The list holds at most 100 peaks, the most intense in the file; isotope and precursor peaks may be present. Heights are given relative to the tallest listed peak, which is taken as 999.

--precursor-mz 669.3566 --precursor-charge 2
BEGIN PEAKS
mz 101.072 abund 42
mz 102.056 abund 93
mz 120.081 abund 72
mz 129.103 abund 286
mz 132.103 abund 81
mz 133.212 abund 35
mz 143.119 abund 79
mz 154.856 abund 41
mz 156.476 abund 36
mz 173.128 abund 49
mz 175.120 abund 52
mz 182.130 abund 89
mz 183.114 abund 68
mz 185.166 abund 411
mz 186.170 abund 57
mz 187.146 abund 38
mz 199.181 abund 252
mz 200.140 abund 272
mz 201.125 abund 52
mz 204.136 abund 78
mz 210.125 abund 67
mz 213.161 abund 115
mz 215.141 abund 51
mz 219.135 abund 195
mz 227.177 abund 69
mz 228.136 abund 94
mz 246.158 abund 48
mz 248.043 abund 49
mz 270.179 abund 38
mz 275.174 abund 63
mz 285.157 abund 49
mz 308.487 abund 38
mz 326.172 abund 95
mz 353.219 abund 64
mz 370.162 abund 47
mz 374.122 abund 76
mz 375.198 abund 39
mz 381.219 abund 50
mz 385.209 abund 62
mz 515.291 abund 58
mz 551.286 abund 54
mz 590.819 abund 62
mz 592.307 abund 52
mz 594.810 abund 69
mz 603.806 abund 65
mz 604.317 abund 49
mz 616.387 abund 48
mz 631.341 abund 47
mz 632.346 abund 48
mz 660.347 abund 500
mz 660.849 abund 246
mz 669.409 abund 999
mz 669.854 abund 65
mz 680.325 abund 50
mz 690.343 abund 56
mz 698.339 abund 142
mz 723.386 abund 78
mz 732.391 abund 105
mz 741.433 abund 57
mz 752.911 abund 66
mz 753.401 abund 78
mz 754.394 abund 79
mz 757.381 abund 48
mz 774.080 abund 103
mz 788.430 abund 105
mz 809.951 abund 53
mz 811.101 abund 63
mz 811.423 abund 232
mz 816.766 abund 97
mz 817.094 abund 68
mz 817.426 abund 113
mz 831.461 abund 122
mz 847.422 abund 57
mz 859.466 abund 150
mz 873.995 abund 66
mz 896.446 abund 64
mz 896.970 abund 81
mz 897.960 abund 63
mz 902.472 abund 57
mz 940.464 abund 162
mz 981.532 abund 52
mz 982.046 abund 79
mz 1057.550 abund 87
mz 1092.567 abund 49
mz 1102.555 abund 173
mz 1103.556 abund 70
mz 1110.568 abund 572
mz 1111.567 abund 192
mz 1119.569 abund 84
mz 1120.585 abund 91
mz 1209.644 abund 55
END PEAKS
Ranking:
#1 QVGLELGSLAESL with a sodium ion in place of a proton (+21.982 Da) (unlocalised), probability 0.90
Neutral mass: 1336.699 Da
Identified fragments: 101.072: a(1), 102.056: imm. E, 132.103: y(1), 200.140: a(2), 201.125: y(2)-18, 210.125: b(2)-18, 219.135: y(2), 228.136: b(2), 285.157: b(3), 370.162: y(3), 381.219: b(4)-17, 660.347: prec-18^2+, 660.849: prec-18^2+ 13C, 680.325: y(7)-18, 698.339: y(7), 811.423: y(8), 940.464: y(9), 1092.567: y(11)-18, 1102.555: b(11)-17, 1103.556: b(11)-17 13C, 1110.568: y(11), 1111.567: y(11) 13C, 1119.569: b(11), 1209.644: y(12)

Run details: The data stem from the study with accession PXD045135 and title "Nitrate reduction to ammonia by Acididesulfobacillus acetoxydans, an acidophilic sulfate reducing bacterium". The analysed material came from Acididesulfobacillus acetoxydans. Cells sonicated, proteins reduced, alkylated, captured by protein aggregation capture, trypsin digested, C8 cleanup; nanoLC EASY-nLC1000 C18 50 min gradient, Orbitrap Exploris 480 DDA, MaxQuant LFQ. Recorded for this sample: strain: DSM 29876; material: cells; medium: anoxic basal medium with glycerol and yeast extract; time: mid-exponential phase; treatment: nitrate as electron acceptor (20 mM nitrate). Digest: trypsin. Which instrument and fragmentation? Orbitrap Exploris 480 and HCD.